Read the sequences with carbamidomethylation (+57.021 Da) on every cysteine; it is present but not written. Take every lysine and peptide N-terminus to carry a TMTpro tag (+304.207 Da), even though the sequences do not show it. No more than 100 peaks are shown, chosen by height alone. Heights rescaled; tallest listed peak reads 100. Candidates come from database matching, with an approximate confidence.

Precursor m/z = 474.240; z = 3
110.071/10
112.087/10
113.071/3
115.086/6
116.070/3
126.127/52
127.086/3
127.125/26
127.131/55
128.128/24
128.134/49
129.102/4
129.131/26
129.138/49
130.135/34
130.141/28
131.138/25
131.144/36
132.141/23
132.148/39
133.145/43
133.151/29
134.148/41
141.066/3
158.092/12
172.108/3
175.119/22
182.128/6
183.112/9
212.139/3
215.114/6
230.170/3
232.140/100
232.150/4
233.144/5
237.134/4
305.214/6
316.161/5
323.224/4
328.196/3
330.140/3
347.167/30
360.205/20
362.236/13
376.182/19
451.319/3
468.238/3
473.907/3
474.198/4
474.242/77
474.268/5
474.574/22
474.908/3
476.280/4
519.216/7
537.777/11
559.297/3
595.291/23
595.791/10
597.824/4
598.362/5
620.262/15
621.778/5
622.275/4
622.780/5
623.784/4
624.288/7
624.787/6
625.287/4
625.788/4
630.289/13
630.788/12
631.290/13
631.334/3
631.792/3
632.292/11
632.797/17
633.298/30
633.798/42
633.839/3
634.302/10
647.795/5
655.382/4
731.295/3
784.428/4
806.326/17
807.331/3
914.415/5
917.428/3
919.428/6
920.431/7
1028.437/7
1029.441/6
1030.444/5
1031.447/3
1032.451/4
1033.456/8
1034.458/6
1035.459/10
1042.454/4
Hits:
  GPRGETGDDGR [99%]
PTMs: only the fixed ones; Monoisotopic mass: 1419.7027 Da; Cleavages seen: 7 of 10; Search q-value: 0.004; Species: Homo sapiens; Precursor neutral mass: 1419.698 Da; Residues whose order the peaks leave open: P2-R3, G4-E5, G7-D8
Ions assigned:
* 175.12 = y1+
* 232.14 = y2+
* 347.17 = y3+
* 519.22 = y5+
* 620.26 = y6+
* 806.33 = y8+
* 362.24 = b1+
* 537.78 = b8++
* 595.29 = b9++
* 158.09 = y1-NH3+
* 215.11 = y2-NH3+
* 330.14 = y3-NH3+
* 731.30 = y7-H2O+
* 1042.45 = y10-NH3+
* 598.36 = b3-NH3+
* 655.38 = b4-NH3+
* 328.20 = b4-NH3++
* 784.43 = b5-NH3+
* 468.24 = prec-H2O+++
* 474.24 = prec+++
* 112.09 = Imm-R-NH3
* 305.21 = intact tag
* 126.13 = tag reporter
* 127.13 = tag reporter
* 127.13 = tag reporter
* 128.13 = tag reporter
* 128.13 = tag reporter
* 129.13 = tag reporter
* 129.14 = tag reporter
* 130.14 = tag reporter
* 130.14 = tag reporter
* 131.14 = tag reporter
* 131.14 = tag reporter
* 132.14 = tag reporter
* 132.15 = tag reporter
* 133.15 = tag reporter
* 133.15 = tag reporter
* 134.15 = tag reporter
* 233.14 = y2+ isotope
* 474.57 = prec+++ isotope
* 474.91 = prec+++ 2nd isotope
* 595.79 = b9++ isotope
* 807.33 = y8+ isotope

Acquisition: Derived from Homo sapiens. Digest: trypsin. Fragmentation by HCD; spectra measured on Orbitrap Exploris 480.